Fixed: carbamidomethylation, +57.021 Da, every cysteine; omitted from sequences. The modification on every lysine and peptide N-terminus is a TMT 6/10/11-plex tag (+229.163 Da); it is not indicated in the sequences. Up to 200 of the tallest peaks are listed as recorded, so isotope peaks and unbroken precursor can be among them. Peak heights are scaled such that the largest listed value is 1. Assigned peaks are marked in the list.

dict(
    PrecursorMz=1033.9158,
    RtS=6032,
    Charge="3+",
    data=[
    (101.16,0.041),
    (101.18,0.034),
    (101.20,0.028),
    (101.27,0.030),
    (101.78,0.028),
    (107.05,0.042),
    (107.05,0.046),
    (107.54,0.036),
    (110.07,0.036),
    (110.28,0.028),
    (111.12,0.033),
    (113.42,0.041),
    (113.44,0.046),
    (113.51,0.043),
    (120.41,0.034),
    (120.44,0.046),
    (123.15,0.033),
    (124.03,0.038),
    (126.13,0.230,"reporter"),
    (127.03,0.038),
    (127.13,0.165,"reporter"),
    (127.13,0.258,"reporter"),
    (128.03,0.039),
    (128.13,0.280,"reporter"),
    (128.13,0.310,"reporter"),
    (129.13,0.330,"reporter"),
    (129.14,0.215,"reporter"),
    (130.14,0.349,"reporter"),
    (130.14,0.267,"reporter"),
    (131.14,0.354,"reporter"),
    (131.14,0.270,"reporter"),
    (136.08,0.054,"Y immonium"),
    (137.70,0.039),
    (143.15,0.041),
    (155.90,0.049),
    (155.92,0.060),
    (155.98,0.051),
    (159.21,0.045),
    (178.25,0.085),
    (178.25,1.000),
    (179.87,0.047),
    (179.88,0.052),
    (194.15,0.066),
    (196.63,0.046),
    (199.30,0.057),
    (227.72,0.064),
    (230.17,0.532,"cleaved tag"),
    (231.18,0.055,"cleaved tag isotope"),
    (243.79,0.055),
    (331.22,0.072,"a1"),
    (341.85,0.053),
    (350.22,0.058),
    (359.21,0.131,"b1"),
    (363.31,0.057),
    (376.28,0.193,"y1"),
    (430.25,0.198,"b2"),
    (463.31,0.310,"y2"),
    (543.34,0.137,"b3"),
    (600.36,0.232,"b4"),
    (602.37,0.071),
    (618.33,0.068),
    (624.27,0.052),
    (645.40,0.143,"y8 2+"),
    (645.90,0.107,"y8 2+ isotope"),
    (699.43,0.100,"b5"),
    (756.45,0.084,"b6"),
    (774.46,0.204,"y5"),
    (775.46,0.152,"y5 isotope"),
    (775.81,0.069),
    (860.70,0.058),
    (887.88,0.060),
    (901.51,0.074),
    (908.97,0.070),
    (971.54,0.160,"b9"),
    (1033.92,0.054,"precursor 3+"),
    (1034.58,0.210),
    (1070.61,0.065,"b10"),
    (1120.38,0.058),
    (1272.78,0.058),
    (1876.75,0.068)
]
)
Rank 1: EALGVGSGAVTFTLYDGTKPVDSK
Assignment confidence: 99%
Next best: none in contention
PTMs: only the fixed ones
Molecular formula: C131[13C]12H230N29[15N]3O43
Calculated monoisotopic mass: 3098.7108 Da
Precursor error: +4.8 ppm
Explained intensity: 63%
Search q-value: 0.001
Protein match: Putative cell wall binding repeat 2-containing protein (Dhaf_4483, B8FWI6)
Measured neutral mass: 3098.726 Da
Cleavage: one end was not made by the enzyme
Order not shown by the fragments: S7-A9, T11-D16, G17-K19, P20-D22

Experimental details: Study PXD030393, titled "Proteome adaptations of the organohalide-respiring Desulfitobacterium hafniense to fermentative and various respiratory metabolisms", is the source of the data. Material from Desulfitobacterium hafniense DCB-2 was analysed. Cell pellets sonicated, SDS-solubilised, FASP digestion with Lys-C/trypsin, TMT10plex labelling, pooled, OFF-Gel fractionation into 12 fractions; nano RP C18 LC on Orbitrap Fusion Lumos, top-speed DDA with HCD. Conditions of this sample: strain: DCB-2; material: cells; extract: OFF-Gel peptide fraction; fraction: 02. Proteolytic enzyme: trypsin. MS/MS on Orbitrap Fusion Lumos, fragmentation by HCD.